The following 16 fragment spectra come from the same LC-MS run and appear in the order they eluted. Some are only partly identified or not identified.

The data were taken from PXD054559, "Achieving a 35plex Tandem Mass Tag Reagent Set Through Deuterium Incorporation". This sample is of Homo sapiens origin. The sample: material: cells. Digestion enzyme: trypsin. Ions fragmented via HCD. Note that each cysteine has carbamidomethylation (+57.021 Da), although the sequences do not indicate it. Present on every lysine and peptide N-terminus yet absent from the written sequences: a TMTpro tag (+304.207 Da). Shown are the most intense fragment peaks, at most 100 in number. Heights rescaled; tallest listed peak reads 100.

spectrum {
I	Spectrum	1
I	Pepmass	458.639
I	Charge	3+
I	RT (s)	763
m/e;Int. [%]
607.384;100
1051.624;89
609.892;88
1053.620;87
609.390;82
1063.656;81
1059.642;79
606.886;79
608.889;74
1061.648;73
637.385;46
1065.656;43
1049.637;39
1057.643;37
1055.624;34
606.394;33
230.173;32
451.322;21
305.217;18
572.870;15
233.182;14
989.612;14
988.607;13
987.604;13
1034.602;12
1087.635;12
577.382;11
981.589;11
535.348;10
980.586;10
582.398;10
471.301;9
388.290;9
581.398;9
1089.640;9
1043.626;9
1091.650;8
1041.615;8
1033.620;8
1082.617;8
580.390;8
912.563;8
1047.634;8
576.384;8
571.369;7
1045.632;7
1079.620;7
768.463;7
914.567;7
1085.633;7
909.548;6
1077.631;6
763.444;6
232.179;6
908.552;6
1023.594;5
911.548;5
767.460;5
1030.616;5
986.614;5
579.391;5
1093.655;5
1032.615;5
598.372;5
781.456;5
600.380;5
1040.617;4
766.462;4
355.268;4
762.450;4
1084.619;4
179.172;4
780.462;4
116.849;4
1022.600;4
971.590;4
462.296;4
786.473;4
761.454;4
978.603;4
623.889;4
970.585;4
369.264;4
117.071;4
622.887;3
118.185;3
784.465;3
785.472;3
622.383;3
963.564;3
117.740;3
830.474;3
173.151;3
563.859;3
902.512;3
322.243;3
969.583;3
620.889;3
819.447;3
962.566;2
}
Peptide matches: not identified

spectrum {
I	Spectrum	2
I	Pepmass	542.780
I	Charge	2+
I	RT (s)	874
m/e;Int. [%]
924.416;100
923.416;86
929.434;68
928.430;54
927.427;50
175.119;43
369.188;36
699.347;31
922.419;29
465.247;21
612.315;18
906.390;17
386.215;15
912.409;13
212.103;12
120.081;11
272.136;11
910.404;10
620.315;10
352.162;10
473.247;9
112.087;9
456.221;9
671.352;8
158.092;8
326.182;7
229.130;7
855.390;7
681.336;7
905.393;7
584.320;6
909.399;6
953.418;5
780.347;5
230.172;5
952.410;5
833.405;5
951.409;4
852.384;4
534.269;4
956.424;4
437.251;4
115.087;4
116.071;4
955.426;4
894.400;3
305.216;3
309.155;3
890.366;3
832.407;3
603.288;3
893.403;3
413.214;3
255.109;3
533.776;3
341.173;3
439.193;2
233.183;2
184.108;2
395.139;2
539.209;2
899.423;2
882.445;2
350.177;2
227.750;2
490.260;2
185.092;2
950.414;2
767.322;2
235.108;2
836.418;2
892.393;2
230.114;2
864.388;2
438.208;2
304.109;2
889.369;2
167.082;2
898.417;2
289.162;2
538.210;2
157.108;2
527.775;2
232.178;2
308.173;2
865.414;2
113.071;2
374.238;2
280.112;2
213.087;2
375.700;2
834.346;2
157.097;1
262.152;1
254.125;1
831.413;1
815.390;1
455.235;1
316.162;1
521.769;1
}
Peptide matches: no reliable match

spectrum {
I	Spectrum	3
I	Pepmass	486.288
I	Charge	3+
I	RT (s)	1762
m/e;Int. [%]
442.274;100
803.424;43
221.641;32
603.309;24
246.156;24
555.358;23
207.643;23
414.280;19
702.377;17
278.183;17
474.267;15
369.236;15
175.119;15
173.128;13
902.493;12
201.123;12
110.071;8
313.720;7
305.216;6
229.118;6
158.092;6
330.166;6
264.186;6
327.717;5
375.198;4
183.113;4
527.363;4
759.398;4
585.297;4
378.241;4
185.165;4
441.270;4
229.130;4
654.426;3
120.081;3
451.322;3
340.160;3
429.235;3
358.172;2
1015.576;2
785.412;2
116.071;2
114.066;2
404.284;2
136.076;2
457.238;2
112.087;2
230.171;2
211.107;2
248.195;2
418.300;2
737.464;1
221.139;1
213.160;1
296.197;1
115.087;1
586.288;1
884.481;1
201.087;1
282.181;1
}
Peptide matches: no reliable match

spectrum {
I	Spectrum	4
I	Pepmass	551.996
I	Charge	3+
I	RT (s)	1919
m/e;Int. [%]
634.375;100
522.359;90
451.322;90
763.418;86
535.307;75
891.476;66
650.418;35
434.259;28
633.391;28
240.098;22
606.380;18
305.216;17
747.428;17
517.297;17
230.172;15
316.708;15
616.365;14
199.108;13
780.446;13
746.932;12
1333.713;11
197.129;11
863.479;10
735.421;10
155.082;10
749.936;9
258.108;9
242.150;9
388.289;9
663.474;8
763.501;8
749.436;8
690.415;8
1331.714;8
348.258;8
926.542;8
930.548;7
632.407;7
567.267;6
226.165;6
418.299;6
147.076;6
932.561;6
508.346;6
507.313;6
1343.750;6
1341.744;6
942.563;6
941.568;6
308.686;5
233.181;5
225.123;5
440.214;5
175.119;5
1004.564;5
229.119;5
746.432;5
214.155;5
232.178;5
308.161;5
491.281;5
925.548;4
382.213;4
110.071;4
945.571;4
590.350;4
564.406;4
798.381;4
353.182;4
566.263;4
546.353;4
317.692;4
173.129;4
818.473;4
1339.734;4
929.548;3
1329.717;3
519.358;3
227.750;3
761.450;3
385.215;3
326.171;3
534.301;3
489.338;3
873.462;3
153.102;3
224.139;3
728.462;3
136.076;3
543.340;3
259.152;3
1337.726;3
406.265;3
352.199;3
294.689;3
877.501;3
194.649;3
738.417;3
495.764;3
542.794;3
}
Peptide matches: {"ETVEQLQAK": "98%"}
Elemental formula: C60[13C]14H126N14[15N]4O23 | Calculated mass: 1652.9594 Da
Peak annotations:
634.375 b3
522.359 y2
451.322 y1
763.418 b4
535.307 b2
891.476 b5
650.418 y3
434.259 b1
633.391 y3-17
240.098 EQ-18 internal
606.380 a3
305.216 tag ion
517.297 b2-18
616.365 b3-18
863.479 a5
735.421 a4
258.108 EQ internal
242.150 QL internal
763.501 y4
632.407 y3-18
226.165 y1^2+
507.313 a2
1004.564 b6
229.119 VE internal
214.155 QL-28 internal
873.462 b5-18
406.265 a1

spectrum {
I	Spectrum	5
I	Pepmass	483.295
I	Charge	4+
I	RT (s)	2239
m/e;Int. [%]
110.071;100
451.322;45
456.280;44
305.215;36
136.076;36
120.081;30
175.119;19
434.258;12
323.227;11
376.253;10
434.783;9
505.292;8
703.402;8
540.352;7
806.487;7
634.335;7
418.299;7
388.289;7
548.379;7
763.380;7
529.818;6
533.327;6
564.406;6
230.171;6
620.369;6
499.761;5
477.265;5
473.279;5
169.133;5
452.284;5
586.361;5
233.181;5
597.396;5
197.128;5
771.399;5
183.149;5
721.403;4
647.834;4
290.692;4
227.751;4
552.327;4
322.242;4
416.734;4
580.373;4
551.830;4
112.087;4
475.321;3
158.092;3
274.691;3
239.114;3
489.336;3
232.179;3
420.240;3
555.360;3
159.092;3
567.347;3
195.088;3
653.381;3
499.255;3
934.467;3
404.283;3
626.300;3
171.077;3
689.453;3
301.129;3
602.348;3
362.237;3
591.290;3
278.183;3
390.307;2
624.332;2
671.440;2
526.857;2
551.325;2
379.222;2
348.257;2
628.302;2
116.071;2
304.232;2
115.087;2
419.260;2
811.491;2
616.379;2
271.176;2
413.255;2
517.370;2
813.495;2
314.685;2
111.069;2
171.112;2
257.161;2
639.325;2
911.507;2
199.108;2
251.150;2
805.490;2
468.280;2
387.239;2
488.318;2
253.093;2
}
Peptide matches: unknown

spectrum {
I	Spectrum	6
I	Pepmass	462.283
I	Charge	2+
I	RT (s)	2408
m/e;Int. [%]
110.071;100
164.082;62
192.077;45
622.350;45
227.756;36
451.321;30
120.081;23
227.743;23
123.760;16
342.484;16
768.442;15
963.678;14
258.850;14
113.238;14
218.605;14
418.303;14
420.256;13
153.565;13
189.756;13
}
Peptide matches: no reliable match

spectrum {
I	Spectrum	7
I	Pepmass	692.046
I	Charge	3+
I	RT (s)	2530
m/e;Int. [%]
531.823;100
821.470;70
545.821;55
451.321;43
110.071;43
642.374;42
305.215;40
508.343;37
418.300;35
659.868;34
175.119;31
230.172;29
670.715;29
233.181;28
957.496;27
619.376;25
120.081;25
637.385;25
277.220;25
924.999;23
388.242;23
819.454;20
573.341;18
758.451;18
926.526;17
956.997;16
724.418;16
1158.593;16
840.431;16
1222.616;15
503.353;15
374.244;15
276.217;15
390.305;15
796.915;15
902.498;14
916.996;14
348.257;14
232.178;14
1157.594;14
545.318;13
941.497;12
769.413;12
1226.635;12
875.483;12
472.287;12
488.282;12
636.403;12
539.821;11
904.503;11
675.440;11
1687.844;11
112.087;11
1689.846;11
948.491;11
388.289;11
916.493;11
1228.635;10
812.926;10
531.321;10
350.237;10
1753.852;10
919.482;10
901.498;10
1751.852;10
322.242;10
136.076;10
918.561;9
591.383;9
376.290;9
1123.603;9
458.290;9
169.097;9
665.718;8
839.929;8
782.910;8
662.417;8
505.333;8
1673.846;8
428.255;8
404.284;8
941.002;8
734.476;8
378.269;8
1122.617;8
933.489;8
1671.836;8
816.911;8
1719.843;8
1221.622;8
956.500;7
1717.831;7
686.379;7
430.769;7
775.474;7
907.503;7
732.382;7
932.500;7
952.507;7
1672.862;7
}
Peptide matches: no peptide assigned

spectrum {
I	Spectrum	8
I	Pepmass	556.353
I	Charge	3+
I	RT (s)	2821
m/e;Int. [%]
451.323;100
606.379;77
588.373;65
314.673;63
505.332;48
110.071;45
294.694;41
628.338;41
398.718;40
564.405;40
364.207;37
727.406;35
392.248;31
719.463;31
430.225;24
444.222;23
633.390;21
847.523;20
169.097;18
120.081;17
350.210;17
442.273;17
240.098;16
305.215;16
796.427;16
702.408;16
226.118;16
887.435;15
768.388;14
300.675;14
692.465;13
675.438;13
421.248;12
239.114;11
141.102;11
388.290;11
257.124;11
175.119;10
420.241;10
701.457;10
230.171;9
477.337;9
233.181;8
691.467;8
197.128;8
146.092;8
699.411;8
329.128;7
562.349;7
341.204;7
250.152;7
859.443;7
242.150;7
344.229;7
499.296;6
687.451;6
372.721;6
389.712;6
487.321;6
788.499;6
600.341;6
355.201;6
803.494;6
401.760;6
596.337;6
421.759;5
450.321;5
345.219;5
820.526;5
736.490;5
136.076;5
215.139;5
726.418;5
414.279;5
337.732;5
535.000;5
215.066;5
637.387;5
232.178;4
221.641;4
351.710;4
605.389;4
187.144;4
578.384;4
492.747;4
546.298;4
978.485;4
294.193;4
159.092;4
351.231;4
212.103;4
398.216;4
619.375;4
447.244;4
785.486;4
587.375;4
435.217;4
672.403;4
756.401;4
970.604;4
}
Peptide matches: none found

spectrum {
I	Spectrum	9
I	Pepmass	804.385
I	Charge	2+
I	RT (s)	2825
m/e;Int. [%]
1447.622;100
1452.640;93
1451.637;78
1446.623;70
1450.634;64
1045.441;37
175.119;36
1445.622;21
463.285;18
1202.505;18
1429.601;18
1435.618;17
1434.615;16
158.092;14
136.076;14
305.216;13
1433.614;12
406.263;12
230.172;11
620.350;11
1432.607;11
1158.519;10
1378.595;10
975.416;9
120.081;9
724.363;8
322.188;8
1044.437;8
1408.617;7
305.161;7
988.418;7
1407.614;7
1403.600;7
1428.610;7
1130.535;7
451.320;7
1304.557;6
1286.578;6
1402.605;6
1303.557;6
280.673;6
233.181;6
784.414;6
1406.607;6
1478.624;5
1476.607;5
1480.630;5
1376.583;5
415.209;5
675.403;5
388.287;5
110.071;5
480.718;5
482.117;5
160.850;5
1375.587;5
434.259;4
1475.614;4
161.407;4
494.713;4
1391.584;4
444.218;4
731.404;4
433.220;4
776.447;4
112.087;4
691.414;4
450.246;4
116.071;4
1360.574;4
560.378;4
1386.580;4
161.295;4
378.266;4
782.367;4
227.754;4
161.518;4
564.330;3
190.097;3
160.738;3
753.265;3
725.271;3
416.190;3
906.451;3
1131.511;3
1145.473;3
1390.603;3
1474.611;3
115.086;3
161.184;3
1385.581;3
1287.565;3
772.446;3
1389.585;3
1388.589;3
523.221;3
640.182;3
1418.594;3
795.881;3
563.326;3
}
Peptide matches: no reliable match

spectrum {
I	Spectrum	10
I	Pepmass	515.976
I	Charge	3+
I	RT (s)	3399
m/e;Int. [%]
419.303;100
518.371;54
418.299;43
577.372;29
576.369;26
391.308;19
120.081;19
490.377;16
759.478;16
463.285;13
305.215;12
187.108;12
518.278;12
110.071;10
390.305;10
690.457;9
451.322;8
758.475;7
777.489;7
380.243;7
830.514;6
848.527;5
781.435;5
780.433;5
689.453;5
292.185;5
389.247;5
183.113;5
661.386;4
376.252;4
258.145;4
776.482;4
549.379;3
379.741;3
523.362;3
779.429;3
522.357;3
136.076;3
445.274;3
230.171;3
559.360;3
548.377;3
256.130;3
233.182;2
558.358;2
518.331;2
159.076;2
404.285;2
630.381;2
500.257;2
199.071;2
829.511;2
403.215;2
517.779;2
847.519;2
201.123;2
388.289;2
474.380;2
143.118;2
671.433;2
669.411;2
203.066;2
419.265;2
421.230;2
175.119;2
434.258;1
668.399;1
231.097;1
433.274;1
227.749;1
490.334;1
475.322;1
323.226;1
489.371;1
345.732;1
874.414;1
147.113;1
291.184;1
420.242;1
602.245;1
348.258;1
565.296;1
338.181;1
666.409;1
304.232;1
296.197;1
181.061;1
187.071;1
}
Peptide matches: no reliable match

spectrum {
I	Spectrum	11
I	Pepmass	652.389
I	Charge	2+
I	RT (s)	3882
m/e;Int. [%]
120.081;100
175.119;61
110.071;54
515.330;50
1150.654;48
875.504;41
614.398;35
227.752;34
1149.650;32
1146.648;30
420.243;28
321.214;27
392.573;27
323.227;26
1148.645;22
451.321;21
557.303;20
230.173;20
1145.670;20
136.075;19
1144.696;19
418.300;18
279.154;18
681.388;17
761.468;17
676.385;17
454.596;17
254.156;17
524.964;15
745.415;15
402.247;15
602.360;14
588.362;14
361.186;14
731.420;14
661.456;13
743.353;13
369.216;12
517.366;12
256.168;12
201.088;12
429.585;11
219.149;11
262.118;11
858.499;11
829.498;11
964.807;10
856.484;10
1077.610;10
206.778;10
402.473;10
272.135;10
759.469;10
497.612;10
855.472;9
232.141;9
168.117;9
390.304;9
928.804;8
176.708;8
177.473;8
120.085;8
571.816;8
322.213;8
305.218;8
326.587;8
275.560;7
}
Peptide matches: unassigned

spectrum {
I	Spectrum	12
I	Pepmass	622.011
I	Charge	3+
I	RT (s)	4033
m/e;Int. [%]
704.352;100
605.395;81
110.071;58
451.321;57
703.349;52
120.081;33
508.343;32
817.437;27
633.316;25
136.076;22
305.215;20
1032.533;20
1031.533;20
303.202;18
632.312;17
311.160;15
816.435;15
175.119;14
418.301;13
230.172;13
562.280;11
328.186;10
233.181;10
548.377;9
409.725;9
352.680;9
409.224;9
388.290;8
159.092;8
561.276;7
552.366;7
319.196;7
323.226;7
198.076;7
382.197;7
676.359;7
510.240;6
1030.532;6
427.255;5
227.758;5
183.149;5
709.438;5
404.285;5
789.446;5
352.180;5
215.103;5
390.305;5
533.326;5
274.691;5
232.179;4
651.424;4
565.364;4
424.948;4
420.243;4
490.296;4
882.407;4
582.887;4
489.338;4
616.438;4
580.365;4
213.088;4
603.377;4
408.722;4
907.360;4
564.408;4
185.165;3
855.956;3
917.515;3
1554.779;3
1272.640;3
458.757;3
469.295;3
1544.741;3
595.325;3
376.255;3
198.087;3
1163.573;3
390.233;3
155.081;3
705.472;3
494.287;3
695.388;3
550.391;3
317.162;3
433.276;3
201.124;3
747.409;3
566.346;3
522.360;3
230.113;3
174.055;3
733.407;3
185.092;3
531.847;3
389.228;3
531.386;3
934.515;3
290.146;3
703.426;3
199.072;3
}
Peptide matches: not identified

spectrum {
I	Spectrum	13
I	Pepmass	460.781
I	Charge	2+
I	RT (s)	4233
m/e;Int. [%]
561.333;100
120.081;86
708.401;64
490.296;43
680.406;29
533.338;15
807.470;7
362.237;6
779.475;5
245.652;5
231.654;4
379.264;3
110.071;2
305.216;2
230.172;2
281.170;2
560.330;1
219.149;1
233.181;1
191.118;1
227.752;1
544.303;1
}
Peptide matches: unidentified

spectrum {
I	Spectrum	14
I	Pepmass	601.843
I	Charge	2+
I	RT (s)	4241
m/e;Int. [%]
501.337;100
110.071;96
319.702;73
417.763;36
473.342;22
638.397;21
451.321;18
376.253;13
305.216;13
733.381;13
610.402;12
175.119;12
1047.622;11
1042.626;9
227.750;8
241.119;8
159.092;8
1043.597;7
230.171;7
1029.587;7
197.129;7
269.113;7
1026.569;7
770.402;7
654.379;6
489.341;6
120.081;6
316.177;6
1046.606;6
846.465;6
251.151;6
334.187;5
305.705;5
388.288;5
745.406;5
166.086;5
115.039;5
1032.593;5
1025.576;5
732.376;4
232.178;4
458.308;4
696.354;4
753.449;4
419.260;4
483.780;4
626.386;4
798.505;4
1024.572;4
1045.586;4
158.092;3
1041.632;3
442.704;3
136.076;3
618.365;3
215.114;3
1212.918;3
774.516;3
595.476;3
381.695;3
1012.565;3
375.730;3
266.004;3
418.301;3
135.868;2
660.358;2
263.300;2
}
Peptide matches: unknown

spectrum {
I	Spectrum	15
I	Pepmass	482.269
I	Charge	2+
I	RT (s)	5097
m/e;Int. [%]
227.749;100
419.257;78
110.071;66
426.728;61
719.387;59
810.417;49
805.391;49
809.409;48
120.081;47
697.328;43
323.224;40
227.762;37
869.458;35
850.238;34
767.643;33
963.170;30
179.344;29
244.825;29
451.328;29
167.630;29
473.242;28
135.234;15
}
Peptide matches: no confident match

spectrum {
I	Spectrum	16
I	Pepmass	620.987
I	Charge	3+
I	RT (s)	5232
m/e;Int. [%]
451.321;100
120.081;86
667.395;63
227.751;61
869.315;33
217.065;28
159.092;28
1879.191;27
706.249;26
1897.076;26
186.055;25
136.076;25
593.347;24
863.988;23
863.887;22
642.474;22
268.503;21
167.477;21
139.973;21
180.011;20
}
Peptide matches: not identified